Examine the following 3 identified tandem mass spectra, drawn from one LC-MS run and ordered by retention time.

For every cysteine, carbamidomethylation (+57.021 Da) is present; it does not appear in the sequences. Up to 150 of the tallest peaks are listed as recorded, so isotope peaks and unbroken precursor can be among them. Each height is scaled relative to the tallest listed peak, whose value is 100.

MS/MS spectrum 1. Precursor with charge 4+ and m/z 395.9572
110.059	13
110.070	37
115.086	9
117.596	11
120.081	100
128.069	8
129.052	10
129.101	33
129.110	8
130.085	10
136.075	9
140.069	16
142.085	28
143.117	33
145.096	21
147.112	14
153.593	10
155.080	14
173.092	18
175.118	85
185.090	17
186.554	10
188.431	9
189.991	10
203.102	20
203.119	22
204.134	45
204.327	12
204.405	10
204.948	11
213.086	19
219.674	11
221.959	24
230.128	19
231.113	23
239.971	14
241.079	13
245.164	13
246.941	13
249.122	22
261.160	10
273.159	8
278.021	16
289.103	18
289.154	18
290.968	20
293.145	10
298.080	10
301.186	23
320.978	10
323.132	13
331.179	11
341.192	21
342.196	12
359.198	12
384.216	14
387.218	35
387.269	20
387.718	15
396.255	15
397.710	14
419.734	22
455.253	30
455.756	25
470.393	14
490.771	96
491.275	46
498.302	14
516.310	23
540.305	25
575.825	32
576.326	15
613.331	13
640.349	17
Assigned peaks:
* 490.771 = y9++
* 175.118 = y1
* 491.275 = y9++ M+1
* 110.070 = H immonium
* 575.825 = y11++
* 455.253 = y8++
* 540.305 = y10++
* 455.756 = y8++ M+1
* 419.734 = y7++
* 145.096 = a2
* 173.092 = b2
* 640.349 = y12++
* 576.326 = y11++ M+1
* 384.216 = y6++
* 155.080 = b2-H2O
Peptide: ATEEAVAAAHDALRR
Match confidence: high
PTMs: none; Backbone bonds with an ion: 9 of 14; Species: Nitrospira moscoviensis

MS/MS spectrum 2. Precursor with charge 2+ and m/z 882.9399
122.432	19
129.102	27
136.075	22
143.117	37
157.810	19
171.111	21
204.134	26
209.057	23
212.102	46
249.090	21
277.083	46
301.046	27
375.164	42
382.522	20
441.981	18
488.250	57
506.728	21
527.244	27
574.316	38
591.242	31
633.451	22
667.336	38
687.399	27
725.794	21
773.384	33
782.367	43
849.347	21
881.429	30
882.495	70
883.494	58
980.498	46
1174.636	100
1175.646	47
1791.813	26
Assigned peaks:
* 1174.636 = y12
* 488.250 = internal PGVYA
* 1175.646 = y12 M+1
* 277.083 = b2
* 574.316 = y6
* 591.242 = b5
* 527.244 = b5-CH4SO
* 687.399 = y7
* 129.102 = y1-H2O
* 204.134 = y2
* 136.075 = Y immonium
* 249.090 = a2
Peptide: M(+15.99)ETNVPGVYAIGDVVGK
Match confidence: fairly high
PTMs: oxidation on M1; Backbone bonds with an ion: 5 of 16; Species: Nitrospira moscoviensis

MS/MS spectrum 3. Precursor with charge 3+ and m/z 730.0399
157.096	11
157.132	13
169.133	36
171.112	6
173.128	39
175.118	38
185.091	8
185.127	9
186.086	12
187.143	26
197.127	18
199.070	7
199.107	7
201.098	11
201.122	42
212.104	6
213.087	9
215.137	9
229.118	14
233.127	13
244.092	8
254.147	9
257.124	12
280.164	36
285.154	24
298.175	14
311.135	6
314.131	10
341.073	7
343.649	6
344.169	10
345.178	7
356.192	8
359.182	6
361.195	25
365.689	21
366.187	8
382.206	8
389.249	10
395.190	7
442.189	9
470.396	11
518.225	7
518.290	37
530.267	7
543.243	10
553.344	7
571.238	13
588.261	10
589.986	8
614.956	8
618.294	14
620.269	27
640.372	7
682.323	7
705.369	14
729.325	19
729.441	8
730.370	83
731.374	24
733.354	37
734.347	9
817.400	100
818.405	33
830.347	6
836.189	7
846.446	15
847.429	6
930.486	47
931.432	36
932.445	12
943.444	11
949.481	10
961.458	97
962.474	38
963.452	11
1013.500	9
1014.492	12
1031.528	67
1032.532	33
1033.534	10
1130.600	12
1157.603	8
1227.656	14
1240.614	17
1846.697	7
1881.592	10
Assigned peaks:
* 817.400 = y7
* 961.458 = b9
* 1031.528 = y9
* 930.486 = y8
* 201.122 = internal VT
* 173.128 = internal VT-CO
* 175.118 = y1
* 733.354 = b7
* 518.290 = y4
* 169.133 = internal PV-CO
* 280.164 = internal PVT-H2O
* 818.405 = y7 M+1
* 1032.532 = y9 M+1
* 620.269 = b6
* 187.143 = internal TI-CO
* 365.689 = y6++
* 197.127 = internal PV
* 1240.614 = b12-H2O
* 846.446 = b8
* 298.175 = internal PVT
* 1227.656 = y11
* 229.118 = internal LD
* 1014.492 = y9-NH3
* 1130.600 = y10
* 943.444 = b9-H2O
* 157.096 = internal SP-CO
* 389.249 = y3
* 1033.534 = y9 M+2
* 213.087 = internal DP
* 215.137 = internal TI
* 185.091 = internal SP
* 366.187 = y6++ M+1
* 345.178 = b3
* 199.107 = b2-NH3
Peptide: KSESGMILDPVTISPDETIR
Match confidence: high
PTMs: none; Backbone bonds with an ion: 13 of 19; Species: Nitrospira moscoviensis

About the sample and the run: The sample was taken from Nitrospira moscoviensis. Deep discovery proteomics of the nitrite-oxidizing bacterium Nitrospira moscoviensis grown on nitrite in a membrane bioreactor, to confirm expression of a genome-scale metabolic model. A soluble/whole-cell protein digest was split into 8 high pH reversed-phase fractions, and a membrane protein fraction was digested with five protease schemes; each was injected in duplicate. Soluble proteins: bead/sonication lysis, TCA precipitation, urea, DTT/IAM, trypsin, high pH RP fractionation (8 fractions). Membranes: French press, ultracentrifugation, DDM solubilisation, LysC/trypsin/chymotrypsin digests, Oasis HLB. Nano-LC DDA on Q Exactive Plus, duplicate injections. Cleavage enzyme: trypsin.